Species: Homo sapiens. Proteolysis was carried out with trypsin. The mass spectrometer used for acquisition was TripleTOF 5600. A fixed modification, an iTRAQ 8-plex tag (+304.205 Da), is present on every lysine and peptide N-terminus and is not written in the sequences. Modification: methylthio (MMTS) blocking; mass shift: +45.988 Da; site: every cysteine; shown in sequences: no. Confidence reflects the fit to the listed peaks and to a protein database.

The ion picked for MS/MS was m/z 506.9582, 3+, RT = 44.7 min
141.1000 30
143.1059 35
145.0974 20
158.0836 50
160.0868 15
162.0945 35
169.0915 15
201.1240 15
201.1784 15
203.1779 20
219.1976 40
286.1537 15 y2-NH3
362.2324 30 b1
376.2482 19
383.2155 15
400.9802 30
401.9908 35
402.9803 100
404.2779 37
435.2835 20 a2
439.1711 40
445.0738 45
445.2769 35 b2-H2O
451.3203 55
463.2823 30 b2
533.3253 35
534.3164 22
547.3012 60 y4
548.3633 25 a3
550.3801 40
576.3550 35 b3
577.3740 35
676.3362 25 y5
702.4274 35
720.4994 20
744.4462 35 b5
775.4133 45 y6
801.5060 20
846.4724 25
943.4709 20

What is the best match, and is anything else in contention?
GTLPAVEPFQR
How sure: 99%

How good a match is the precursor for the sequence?
With a calculated m/z of 506.9576, the error comes to +1.2 ppm.

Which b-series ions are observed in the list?
b1, b2, b3 and b5.

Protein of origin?
DNA-directed RNA polymerases I and III subunit RPAC2 (POLR1D, P0DPB6), residues 88 to 98.